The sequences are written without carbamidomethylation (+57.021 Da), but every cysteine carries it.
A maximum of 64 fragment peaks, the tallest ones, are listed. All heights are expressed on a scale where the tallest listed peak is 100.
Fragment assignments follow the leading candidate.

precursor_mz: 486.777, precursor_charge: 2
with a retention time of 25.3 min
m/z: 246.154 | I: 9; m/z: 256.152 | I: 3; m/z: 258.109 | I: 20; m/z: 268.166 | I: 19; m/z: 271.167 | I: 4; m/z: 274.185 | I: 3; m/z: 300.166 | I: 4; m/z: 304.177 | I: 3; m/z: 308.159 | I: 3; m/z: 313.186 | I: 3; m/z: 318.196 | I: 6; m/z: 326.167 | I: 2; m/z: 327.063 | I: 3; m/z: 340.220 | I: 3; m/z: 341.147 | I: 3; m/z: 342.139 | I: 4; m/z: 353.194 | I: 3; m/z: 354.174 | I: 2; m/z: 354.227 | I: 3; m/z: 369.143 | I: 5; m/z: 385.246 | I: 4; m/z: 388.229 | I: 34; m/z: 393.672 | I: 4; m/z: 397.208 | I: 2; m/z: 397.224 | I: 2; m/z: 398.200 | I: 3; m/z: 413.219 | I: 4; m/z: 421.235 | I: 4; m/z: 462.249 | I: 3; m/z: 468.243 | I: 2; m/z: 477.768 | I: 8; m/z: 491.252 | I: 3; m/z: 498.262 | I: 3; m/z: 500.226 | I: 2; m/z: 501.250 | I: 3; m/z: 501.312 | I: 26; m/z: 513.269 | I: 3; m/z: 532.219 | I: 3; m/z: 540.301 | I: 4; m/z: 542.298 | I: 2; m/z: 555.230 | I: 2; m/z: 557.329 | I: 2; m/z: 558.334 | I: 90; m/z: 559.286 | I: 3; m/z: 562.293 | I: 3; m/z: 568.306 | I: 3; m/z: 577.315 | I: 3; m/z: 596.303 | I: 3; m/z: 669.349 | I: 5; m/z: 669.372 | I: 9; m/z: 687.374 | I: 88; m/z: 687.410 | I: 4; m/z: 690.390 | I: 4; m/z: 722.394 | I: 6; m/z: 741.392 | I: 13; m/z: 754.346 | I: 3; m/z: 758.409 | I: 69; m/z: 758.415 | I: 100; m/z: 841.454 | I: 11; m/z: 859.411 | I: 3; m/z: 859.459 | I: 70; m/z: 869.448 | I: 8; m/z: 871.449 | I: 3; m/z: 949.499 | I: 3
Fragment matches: 246.154 y2, 388.229 y4, 501.312 y5, 558.334 y6, 687.374 y7, 758.415 y8, 859.459 y9, 300.166 y3-NH3, 741.392 y8-NH3, 841.454 y9-H2O, 268.166 b3-H2O, 397.208 b4-H2O, 477.768 precursor-H2O^2, 258.109 int AEG, 313.186 int GLAA
Peptide call: LTAEGLAAAR
ID confidence: confident, 99%
Other possibilities: none found
Modifications: none | Elemental formula: C41H73N13O14 | Calculated mass: 971.5400 Da | Cleavages seen: 7 of 9 | Protein match: PadR-family transcriptional regulator (CCNA_03287, A0A0H3CCX3) | Location: 75-84 | Organism: Caulobacter vibrioides | Measured neutral mass: 971.539 Da

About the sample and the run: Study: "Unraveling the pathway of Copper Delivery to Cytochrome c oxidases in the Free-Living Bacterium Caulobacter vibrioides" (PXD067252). The sample derives from Caulobacter vibrioides NA1000. Conditions of this sample: strain: NA1000; material: whole cells. Enzyme used for proteolysis: trypsin. Instrument: timsTOF Pro.